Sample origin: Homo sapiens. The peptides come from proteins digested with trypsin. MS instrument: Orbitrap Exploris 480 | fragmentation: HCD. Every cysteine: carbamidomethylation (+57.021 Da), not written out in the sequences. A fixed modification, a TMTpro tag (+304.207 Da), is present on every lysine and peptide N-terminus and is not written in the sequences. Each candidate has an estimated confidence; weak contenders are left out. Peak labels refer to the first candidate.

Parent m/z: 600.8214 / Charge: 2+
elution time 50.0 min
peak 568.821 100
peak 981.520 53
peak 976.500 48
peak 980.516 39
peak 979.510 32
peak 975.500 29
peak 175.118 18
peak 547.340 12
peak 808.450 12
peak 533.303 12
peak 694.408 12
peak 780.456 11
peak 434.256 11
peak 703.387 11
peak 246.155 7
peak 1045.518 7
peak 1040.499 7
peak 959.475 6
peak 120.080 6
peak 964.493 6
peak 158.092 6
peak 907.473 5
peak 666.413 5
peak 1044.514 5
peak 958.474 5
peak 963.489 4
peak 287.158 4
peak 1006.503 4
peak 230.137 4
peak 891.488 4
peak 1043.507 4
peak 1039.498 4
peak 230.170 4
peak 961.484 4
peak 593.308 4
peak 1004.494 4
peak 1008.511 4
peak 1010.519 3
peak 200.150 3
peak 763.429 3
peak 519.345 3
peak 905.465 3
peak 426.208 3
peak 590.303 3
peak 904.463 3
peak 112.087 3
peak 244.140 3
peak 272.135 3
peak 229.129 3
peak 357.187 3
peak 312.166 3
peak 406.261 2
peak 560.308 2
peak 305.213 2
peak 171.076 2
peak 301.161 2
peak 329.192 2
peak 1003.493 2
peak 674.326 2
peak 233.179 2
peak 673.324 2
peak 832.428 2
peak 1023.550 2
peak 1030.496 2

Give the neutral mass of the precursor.
Neutral mass = 2 × (m/z − 1.00728) = 1199.628 Da.

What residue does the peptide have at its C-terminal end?
Residue: arginine (R).

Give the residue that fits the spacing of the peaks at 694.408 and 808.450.
A residue mass of 114.043, that of asparagine (N), matches the observed gap of 114.042.

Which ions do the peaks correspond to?
175.118  y1 +R
246.155  y2 +A
434.256  b1 +E
547.340  b2 +I
694.408  b3 +F
808.450  b4 +N
158.092  y1-NH3
229.129  y2-NH3
329.192  y3-CH4SO
590.303  y5-CH4SO
703.387  y6-CH4SO
891.488  b5-CH4SO
1008.511  b6-H2O
406.261  a1
519.345  a2
666.413  a3
780.456  a4
568.821  prec-CH4SO++
112.087  imm. R-NH3
120.080  imm. F
305.213  tag ion

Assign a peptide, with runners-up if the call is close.
EIFNM[Oxidation]AR
Reliability: 0.99

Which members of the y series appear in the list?
y1 and y2.